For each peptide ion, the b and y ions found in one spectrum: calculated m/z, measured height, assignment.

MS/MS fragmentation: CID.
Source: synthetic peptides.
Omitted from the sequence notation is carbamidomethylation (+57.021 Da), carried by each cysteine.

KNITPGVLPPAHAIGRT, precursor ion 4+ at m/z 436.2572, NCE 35
167.098	1	y3^2
178.618	1	b3^2
223.640	1	y4^2
229.142	1	b4^2
242.473	1	y7^3
243.145	1	b2
259.158	1	y5^2
276.167	1	y2
277.668	1	b5^2
306.179	1	b6^2
307.175	15	y9^3
327.688	2	y6^2
333.188	1	y3
344.870	18	y10^3
355.713	9	b7^2
356.229	6	b3
363.206	1	y7^2
377.893	2	y11^3
396.900	1	y12^3
409.240	1	b12^3
411.733	3	y8^2
412.255	33	b8^2
429.251	6	y13^3
446.272	1	y4
457.277	3	b4
460.259	100	y9^2
460.782	60	b9^2
462.933	1	y14^3
470.614	1	b14^3
489.621	1	b15^3
500.628	1	y15^3
509.308	1	b10^2
516.801	26	y10^2
517.309	26	y5
538.642	1	y16^3
541.654	1	b16^3
554.330	1	b5
566.335	1	y11^2
594.846	3	y12^2
611.351	6	b6
613.356	1	b12^2
643.372	2	y13^2
654.368	1	y6
705.417	1	b14^2
710.420	23	b7
725.405	1	y7
750.438	1	y15^2
811.978	1	b16^2
822.458	1	y8
823.504	2	b8
919.511	1	y9

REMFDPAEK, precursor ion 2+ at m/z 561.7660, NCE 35
276.155	3	y2
280.140	1	y5^2
286.151	1	b2
340.147	1	b5^2
347.193	1	y3
353.674	1	y6^2
388.673	1	b6^2
417.191	1	b3
419.194	1	y7^2
424.192	1	b7^2
444.245	81	y4
483.715	1	y8^2
488.713	1	b8^2
564.260	1	b4
679.287	100	b5
706.341	1	y6
776.340	1	b6
837.381	1	y7
847.377	5	b7
966.424	1	y8
976.419	7	b8

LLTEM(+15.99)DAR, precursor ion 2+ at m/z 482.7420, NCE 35
175.119	2	y1
227.175	24	b2
246.156	26	y2
254.613	1	y4^2
319.134	1	y5^2
328.223	5	b3
361.183	9	y3
369.658	27	y6^2
426.200	6	y7^2
457.266	2	b4
508.218	9	y4
604.301	1	b5
637.261	12	y5
719.328	16	b6
738.309	100	y6
790.365	1	b7
851.393	3	y7

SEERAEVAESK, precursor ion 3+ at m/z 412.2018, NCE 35
147.113	12	y1
182.097	1	y3^2
217.082	16	b2
234.145	9	y2
267.150	3	y5^2
287.135	2	b5^2
346.124	6	b3
351.656	12	b6^2
363.187	6	y3
367.190	11	y7^2
434.225	13	y4
436.709	4	b8^2
445.241	12	y8^2
501.230	22	b9^2
502.226	15	b4
509.762	100	y9^2
533.293	17	y5
573.263	11	b5
574.283	14	y10^2
662.336	1	y6
702.305	5	b6
733.373	1	y7
801.374	3	b7
872.411	1	b8
889.474	1	y8
1001.453	1	b9

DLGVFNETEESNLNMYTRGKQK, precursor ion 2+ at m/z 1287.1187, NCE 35
385.208	3	b4
403.266	1	y3
460.288	6	y4
532.277	4	b5
616.389	9	y5
646.320	3	b6
717.437	18	y6
720.375	3	y12^2
775.362	8	b7
784.896	2	y13^2
849.417	3	y14^2
876.410	4	b8
880.500	28	y7
899.941	4	y15^2
964.463	12	y16^2
1005.452	7	b9
1011.540	21	y8
1057.478	3	b18^2
1085.989	2	b19^2
1095.018	8	y18^2
1125.583	32	y9
1134.495	8	b10
1173.063	4	y20^2
1221.527	100	b11
1238.667	19	y10

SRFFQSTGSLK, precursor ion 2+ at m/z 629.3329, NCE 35
244.140	15	b2
253.153	1	y5^2
260.197	16	y2
347.229	11	y3
391.209	5	b3
404.250	18	y4
434.232	1	y8^2
456.222	4	b8^2
499.738	6	b9^2
505.298	19	y5
507.766	1	y9^2
538.277	20	b4
556.280	5	b10^2
585.817	2	y10^2
592.330	36	y6
666.336	51	b5
720.389	13	y7
753.368	22	b6
854.416	21	b7
867.457	17	y8
911.437	24	b8
998.469	66	b9
1014.525	33	y9
1111.553	100	b10

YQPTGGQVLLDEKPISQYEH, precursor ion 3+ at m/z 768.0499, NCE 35
285.119	1	y2
292.129	13	b2
332.140	1	y5^2
389.182	1	b3
437.209	1	y7^2
448.183	1	y3
490.230	1	b4
501.256	1	y8^2
547.251	1	b5
565.777	1	y9^2
576.241	1	y4
604.273	1	b6
623.291	1	y10^2
663.273	1	y5
679.833	1	y11^2
715.370	1	b13^2
732.331	1	b7
736.375	1	y12^2
776.357	1	y6
785.909	1	y13^2
820.438	1	b15^2
831.400	1	b8
849.938	1	y14^2
873.410	1	y7
878.449	1	y15^2
906.960	4	y16^2
944.484	1	b9
957.484	2	y17^2
1001.505	1	y8
1006.010	100	y18^2
1009.515	1	b18^2
1057.568	1	b10
1070.039	1	y19^2
1074.036	1	b19^2
1130.548	1	y9
1172.595	1	b11
1245.575	1	y10
1301.637	1	b12
1358.659	1	y11
1429.732	1	b13
1471.743	1	y12
1570.811	1	y13
1726.901	1	b16

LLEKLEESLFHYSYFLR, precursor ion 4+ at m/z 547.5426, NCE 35
175.119	1	y1
218.139	1	y3^2
227.175	5	b2
288.203	1	y2
299.202	1	b5^2
299.671	1	y4^2
329.168	1	y7^3
343.187	1	y5^2
356.218	1	b3
363.723	1	b6^2
378.191	1	y8^3
415.885	1	y9^3
424.719	1	y6^2
428.245	1	b7^2
435.271	2	y3
444.896	1	y10^3
447.247	1	b11^3
471.761	1	b8^2
484.313	1	b4
493.248	1	y7^2
528.303	5	b9^2
566.782	5	y8^2
597.397	1	b5
598.335	2	y4
601.837	1	b10^2
611.317	5	y14^3
623.324	3	y9^2
654.332	100	y15^3
666.840	4	y10^2
670.366	2	b11^2
671.684	1	b16^3
685.367	4	y5
692.026	44	y16^3
726.440	1	b6
731.362	4	y11^2
751.898	1	b12^2
795.883	2	y12^2
848.430	2	y6
852.425	5	y13^2
855.482	1	b7
876.946	1	b14^2
916.473	1	y14^2
942.514	1	b8
950.480	1	b15^2
985.489	1	y7
1037.536	1	y16^2
1055.598	1	b9
1132.557	1	y8
1202.667	1	b10
1245.641	1	y9

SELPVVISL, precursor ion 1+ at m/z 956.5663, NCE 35
330.166	2	b3
332.218	1	y3
427.219	1	b4
431.286	1	y4
526.287	8	b5
530.355	1	y5
625.356	57	b6
627.408	34	y6
738.440	100	b7
740.492	9	y7
825.472	36	b8
869.534	1	y8

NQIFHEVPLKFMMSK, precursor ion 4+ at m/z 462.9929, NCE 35
147.113	1	y1
183.096	1	y3^2
234.145	1	y2
243.109	8	b2
248.617	1	y4^2
295.496	1	y7^3
320.664	1	b5^2
322.151	5	y5^2
327.847	5	y8^3
356.193	2	b3
365.185	2	y3
385.185	1	b6^2
386.198	1	y6^2
402.893	1	b10^3
403.884	3	y10^3
434.719	4	b7^2
442.740	2	y7^2
449.570	6	y11^3
483.246	1	b8^2
491.267	22	y8^2
495.595	1	b12^3
496.226	1	y4
503.261	1	b4
536.288	100	y13^3
539.788	2	b9^2
540.801	5	y9^2
568.286	1	b14^3
578.974	12	y14^3
603.835	1	b10^2
605.322	7	y10^2
640.320	1	b5
643.294	2	y5
673.852	4	y11^2
677.369	1	b11^2
747.386	1	y12^2
769.363	1	b6
771.389	1	y6
868.431	1	b7
884.473	1	y7
965.484	1	b8
981.526	1	y8
1078.568	1	b9
1080.594	1	y9